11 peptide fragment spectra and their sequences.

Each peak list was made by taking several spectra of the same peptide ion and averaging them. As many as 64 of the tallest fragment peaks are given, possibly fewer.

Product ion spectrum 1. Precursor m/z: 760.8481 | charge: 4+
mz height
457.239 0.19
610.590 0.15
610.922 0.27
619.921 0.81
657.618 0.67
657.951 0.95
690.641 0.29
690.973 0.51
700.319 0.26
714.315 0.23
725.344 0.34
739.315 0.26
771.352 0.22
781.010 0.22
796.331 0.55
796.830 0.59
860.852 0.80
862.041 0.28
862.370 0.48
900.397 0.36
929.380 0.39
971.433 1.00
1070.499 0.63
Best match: AARPESYRDEWDDEHLVAEANEYFK 0.90
Matched peaks: 971.43: y8; 657.95: b16+++ 13C; 619.92: b15+++; 860.85: b14++; 657.62: b16+++; 1070.50: y9; 796.83: b13++ 13C; 796.33: b13++; 690.97: b17+++ 13C; 862.37: b22+++ 13C; 929.38: b15++; 900.40: y7; 725.34: y12++; 690.64: b17+++; 862.04: b22+++; 700.32: y5; 714.32: b18+++; 781.01: b20+++; 771.35: y6; 457.24: y3

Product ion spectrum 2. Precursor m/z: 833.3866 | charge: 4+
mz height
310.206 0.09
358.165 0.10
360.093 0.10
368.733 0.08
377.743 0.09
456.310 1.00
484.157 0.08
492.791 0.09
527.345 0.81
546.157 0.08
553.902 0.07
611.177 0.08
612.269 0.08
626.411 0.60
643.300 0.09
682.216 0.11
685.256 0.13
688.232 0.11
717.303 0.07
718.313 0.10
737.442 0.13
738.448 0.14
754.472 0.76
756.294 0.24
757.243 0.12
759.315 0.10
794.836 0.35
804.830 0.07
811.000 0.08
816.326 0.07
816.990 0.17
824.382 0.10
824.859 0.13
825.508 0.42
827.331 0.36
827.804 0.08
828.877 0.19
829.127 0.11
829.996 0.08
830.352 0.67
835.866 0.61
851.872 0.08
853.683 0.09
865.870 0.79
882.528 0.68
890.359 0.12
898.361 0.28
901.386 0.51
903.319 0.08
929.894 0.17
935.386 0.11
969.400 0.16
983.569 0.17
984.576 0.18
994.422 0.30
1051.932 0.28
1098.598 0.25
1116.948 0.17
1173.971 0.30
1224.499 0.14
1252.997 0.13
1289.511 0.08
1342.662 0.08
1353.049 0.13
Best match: [+42.0106]-AEPAEHRPAEEEEAAAAGEDEDTGAQ[+0.9840]VAPIVK 0.90
Matched peaks: 456.31: y4; 527.35: y5; 865.87: b16++; 830.35: b15++; 626.41: y6; 901.39: b17++; 794.84: b14++; 1173.97: b22++; 994.42: b19++; 1051.93: b20++; 828.88: parent-H2O++++; 984.58: y10; 929.89: b18++; 1224.50: b23++; 685.26: int. PAEEEE; 1353.05: b26++; 1253.00: b24++; 829.13: parent-NH3++++; 935.39: b27+++; 759.32: b13++; 360.09: int. DED; 492.79: y10++; 310.21: int. PIV; 553.90: b15+++

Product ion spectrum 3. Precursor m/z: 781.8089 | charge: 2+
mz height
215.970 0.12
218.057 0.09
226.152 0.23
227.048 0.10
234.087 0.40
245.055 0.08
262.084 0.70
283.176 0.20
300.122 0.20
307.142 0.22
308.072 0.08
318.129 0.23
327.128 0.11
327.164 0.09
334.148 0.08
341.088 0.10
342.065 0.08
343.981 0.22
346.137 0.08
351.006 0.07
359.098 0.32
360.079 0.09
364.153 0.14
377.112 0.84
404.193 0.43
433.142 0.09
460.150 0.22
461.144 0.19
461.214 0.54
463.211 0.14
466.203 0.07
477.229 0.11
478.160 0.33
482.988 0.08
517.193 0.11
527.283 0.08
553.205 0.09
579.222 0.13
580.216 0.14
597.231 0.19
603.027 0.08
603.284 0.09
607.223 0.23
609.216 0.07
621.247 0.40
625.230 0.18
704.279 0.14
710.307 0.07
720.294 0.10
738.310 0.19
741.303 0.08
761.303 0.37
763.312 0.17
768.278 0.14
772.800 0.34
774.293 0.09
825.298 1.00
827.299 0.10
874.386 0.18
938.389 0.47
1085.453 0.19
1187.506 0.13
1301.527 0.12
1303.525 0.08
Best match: C[+57.0215]TDTFLGM[+15.9949]C[+57.0215]GPKC[+57.0215] 0.99
Matched peaks: 825.30: y7; 377.11: b3; 262.08: b2; 461.21: y4; 938.39: y8; 404.19: y3; 234.09: a2; 621.25: y5; 761.30: y7-CH4SO; 772.80: parent-H2O++; 478.16: b4; 359.10: b3-H2O; 607.22: b5-H2O; 226.15: int. PK; 318.13: int. TDT; 460.15: b4-H2O; 307.14: y2; 300.12: int. TDT-H2O; 283.18: int. GPK; 1085.45: y9; 738.31: b6; 597.23: a5; 874.39: y8-CH4SO; 625.23: b5; 768.28: y6; 364.15: int. DTF; 704.28: y6-CH4SO; 1301.53: y11; 477.23: int. DTFL; 720.29: b6-H2O; 218.06: int. C[+57.0215]G; 346.14: int. DTF-H2O; 308.07: int. M[+15.9949]C[+57.0215]; 710.31: a6

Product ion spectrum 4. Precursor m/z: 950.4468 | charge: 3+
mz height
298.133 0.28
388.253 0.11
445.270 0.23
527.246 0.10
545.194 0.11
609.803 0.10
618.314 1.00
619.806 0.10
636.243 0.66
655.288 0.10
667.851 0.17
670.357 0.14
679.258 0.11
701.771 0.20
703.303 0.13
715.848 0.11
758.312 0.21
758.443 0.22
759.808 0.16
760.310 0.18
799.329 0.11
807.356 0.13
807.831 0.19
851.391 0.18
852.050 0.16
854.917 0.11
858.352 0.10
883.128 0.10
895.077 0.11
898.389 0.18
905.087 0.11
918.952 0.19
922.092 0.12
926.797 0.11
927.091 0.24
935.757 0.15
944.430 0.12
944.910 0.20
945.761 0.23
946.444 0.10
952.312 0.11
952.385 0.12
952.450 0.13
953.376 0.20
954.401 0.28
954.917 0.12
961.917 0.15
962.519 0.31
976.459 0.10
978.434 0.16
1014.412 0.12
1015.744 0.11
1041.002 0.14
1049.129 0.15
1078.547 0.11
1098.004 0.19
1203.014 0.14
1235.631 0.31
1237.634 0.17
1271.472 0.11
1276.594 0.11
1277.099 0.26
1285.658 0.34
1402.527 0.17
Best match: APETQQDQDEEMLVPHQDAIEGLQK 0.98
Matched peaks: 618.31: y11++; 1235.63: y11; 298.13: b3; 1277.10: y22++ 13C; 445.27: y4; 758.44: y7; 1098.00: y19++; 918.95: y16++; 898.39: b8; 851.39: y22+++; 667.85: y12++; 1402.53: b12; 1203.01: b21++; 670.36: y6-NH3; 944.43: parent-H2O+++; 1276.59: y22++; 388.25: y3; 1271.47: b11; 655.29: b6; 609.80: y11-NH3++; 976.46: y17++; 527.25: b5

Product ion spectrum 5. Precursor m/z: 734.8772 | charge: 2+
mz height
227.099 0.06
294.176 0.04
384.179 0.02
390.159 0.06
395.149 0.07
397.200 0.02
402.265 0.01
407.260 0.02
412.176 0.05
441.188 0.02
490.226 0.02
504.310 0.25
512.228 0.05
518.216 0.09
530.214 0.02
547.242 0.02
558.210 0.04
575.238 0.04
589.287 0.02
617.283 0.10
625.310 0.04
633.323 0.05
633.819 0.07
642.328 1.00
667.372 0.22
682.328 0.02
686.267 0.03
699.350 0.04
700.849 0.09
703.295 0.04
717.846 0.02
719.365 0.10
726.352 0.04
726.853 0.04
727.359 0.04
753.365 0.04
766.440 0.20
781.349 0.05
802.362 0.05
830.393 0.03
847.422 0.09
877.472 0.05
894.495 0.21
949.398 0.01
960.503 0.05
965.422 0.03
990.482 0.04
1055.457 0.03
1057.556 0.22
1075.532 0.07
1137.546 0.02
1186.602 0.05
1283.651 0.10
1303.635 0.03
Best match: ANPEYQVYPIFK 0.99
Matched peaks: 642.33: y10++; 504.31: y4; 1057.56: y8; 667.37: y5; 894.50: y7; 766.44: y6; 1283.65: y10; 617.28: int. PEYQV; 518.22: int. PEYQ; 395.15: b4-NH3; 633.82: y10-NH3++; 390.16: int. PEY; 227.10: int. PE; 802.36: b7; 412.18: b4; 1186.60: y9; 633.32: y10-H2O++; 877.47: y7-NH3; 294.18: y2; 558.21: b5-NH3; 727.36: parent-NH3++ 13C2; 699.35: y11++; 575.24: b5; 703.30: b6; 726.85: parent-NH3++ 13C; 726.35: parent-NH3++; 965.42: b8; 686.27: b6-NH3; 384.18: a4; 547.24: a5; 407.26: y3

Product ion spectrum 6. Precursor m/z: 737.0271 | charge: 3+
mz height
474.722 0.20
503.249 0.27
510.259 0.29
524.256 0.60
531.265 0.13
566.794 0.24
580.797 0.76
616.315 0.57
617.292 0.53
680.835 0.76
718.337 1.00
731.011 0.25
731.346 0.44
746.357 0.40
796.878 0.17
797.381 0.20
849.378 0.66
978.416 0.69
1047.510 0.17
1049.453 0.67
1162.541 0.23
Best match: DHNKPVQEVLAEMTNGGVDR 0.90
Matched peaks: 718.34: y7; 580.80: b10++; 680.84: b12++; 978.42: y9; 1049.45: y10; 849.38: y8; 524.26: b9++; 616.32: b11++; 617.29: y6; 731.35: parent-NH3+++; 746.36: b13++; 503.25: y5; 731.01: parent-H2O+++; 1162.54: y11; 797.38: b14++ 13C; 474.72: b8++; 1047.51: b9; 796.88: b14++

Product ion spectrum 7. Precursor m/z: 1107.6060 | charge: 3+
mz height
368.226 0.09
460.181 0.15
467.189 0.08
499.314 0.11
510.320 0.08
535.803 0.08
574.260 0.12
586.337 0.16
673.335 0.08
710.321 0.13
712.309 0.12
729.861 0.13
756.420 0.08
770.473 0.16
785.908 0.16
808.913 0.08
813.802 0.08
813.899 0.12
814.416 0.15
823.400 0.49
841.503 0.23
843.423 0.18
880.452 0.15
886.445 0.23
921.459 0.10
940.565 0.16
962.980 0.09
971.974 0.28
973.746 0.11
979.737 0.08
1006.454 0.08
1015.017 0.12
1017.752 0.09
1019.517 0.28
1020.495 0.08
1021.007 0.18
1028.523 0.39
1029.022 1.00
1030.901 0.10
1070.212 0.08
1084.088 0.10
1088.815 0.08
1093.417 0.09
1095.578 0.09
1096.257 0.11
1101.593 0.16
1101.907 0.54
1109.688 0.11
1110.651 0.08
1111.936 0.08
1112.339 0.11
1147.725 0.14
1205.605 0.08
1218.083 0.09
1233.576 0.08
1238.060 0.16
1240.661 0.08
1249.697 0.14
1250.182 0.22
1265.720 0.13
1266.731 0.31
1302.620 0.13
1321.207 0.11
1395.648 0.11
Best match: C[+57.0215]AVELHIPTAIHNLGGSATLPDLVAALSLPAAK 0.90
Matched peaks: 1101.91: parent-NH3+++; 823.40: b7; 1028.52: b20++; 1019.52: b20-H2O++; 971.97: b19++; 841.50: y9; 1250.18: y26++ 13C; 940.57: y10; 586.34: y6; 770.47: y8; 1101.59: parent-H2O+++; 460.18: b4; 1249.70: y26++; 710.32: b6; 1265.72: y13; 813.90: b15++; 499.31: y5; 921.46: b18++; 368.23: y4-H2O; 962.98: b19-H2O++; 1205.61: b11; 1240.66: b24++

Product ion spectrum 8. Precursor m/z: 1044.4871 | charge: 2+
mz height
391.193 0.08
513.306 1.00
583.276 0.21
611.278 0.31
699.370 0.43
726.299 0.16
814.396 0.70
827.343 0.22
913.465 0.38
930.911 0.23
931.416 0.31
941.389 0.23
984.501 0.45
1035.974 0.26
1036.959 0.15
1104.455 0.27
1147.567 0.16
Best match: AGVYGYDTNYAVDGEPGALR 0.99
Matched peaks: 513.31: y5; 814.40: y8; 984.50: y10; 699.37: y7; 913.47: y9; 931.42: y17++ 13C; 611.28: b6; 1104.46: b10; 1035.97: parent-NH3++; 930.91: y17++; 941.39: b9; 827.34: b8; 583.28: a6; 1147.57: y11; 726.30: b7; 391.19: b4

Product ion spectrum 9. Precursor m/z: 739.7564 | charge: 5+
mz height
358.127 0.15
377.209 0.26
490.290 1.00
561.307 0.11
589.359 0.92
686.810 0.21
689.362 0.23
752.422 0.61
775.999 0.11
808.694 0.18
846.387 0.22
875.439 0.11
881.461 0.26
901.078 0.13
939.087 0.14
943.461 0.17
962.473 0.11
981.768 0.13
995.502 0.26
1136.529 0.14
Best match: DNQVVHLHPSNC[+57.0215]MDHKPEWVIYNEYVLTTR 0.90
Matched peaks: 490.29: y4; 589.36: y5; 752.42: y6; 995.50: y8; 881.46: y7; 377.21: y3; 846.39: b21+++; 808.69: b20+++; 943.46: b8; 358.13: b3; 981.77: b24+++

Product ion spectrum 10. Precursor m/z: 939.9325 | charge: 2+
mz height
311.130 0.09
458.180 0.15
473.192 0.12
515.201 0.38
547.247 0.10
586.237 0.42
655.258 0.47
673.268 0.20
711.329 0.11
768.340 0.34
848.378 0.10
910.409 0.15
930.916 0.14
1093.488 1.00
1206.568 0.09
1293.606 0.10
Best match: [+42.0106]-AASGEGASLPSPAGGEDAHR 0.90
Matched peaks: 1093.49: y11; 655.26: b8-H2O; 586.24: b7; 515.20: b6; 768.34: b9-H2O; 673.27: b8; 458.18: b5; 930.92: parent-H2O++; 711.33: y15++; 547.25: y11++; 1293.61: y13; 1206.57: y12; 311.13: b4-H2O

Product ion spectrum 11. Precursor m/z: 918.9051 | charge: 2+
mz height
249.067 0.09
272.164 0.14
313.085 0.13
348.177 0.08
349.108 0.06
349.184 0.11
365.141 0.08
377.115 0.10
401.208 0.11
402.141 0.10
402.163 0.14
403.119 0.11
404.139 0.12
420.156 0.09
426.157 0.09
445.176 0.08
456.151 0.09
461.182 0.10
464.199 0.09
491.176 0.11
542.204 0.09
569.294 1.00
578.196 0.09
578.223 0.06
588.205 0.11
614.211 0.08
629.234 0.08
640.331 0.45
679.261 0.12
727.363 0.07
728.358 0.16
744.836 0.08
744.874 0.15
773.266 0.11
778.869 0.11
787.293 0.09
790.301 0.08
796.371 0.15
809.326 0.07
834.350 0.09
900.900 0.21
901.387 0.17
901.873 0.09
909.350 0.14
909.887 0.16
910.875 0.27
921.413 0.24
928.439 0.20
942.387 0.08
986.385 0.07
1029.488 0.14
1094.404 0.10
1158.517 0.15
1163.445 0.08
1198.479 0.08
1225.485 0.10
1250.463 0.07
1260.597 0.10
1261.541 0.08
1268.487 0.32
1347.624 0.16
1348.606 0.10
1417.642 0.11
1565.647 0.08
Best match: C[+57.0215]STAASTETSNSAPAEPR 0.99
Matched peaks: 569.29: y5; 640.33: y6; 1268.49: b13; 928.44: y9; 909.89: parent-H2O++; 1158.52: y11; 272.16: y2; 909.35: b9; 1029.49: y10; 679.26: b7; 491.18: b5; 1417.64: y14; 401.21: y3; 402.14: b4-H2O; 420.16: b4; 1565.65: b16; 744.84: y15++; 790.30: b8-H2O; 727.36: y7; 1250.46: b13-H2O; 578.22: b6; 349.11: b3

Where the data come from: The specimen is from Zea mays. The experiment used CID for fragmentation.